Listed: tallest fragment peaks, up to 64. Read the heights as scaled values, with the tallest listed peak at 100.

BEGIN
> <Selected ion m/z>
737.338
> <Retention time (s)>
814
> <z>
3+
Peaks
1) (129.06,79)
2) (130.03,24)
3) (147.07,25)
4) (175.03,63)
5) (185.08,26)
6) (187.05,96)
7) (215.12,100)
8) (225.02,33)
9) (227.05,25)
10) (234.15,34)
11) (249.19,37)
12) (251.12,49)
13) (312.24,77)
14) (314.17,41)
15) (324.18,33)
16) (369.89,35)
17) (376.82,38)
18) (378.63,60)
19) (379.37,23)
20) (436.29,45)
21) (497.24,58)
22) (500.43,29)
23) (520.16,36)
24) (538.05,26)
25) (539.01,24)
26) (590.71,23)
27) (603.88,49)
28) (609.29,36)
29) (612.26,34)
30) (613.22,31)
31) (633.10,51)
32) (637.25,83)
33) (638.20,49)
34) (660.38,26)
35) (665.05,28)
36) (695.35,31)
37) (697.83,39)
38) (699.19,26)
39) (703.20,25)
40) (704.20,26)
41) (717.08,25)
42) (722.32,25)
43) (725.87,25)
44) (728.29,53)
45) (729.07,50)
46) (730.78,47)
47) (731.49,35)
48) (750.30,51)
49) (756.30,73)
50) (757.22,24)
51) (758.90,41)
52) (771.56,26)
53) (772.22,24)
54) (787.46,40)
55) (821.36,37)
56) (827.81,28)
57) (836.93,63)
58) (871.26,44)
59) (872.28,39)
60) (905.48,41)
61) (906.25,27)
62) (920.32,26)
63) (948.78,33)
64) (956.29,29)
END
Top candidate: DVVSHVIANC[+57.0215]DEDGSDGKHR
Estimated probability: 0.90
Bonds covered: 14 of 19; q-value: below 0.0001; Precursor neutral mass: 2208.992 Da
Explained peaks: b2 215.12, a2 187.05, b6 637.25, y2 312.24, y7 756.30, y1 175.03, y15²⁺ 836.93, y4 497.24, b13²⁺ 728.29, b7 750.30, y13²⁺ 730.78, y8 871.26, b3 314.17, y16²⁺ 905.48, y14²⁺ 787.46, b8 821.36, b5-H2O 520.16, prec-H2O³⁺ 731.49, y5 612.26, y17²⁺ 948.78, y12²⁺ 695.35, y15-H2O²⁺ 827.81, y6 699.19, b5 538.05, a7 or y13-NH3²⁺ 722.32, y7 13C 757.22

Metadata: Species listed for the study: Drosophila melanogaster and Homo sapiens. Experimental condition: strain: S2. enzyme=trypsin. These spectra were measured on Orbitrap Fusion. Low-resolution MS/MS; allow 0.5 m/z on fragment masses.